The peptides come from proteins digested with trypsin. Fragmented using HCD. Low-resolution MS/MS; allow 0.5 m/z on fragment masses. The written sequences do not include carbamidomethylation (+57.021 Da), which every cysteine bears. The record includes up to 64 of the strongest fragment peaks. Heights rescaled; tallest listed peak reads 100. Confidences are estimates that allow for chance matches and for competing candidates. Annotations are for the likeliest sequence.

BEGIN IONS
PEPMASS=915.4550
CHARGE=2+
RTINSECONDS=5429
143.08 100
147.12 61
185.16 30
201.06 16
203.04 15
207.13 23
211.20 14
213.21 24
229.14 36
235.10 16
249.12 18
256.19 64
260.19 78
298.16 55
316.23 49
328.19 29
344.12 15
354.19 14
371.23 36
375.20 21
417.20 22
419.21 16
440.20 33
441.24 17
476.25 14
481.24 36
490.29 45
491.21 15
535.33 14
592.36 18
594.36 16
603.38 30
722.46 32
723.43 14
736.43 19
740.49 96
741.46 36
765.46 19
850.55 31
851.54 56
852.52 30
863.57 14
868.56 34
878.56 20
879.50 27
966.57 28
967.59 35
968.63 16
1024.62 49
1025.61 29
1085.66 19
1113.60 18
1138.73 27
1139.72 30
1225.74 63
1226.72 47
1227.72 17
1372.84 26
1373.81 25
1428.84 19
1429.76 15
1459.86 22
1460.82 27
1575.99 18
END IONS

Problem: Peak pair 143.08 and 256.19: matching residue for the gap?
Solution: gap=113.11; residue=leucine or isoleucine (L/I); residue mass=113.08

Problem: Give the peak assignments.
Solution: 147.12 (y(1) +K) | 260.19 (y(2) +L) | 375.20 (y(3) +D) | 490.29 (y(4) +D) | 603.38 (y(5) +L) | 740.49 (y(6) +H) | 868.56 (y(7) +Q) | 967.59 (y(8) +V) | 1024.62 (y(9) +G) | 1138.73 (y(10) +N) | 1225.74 (y(11) +S) | 1372.84 (y(12) +F) | 1459.86 (y(13) +S) | 143.08 (b(1) +[Carbamyl]-V) | 256.19 (b(2) +L) | 371.23 (b(3) +D) | 863.57 (b(8)) | 722.46 (y(6)-H2O) | 354.19 (b(3)-NH3) | 440.20 (b(4)-H2O) | 491.21 (y(4) 13C) | 741.46 (y(6) 13C) | 968.63 (y(8) 13C) | 1025.61 (y(9) 13C) | 1226.72 (y(11) 13C) | 1373.81 (y(12) 13C)

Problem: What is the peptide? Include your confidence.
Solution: [Carbamyl]-VLDSFSNGVQHLDDLK (confidence 0.90)

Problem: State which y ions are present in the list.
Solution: y1, y2, y3, y4, y5, y6, y7, y8, y9, y10, y11, y12 and y13.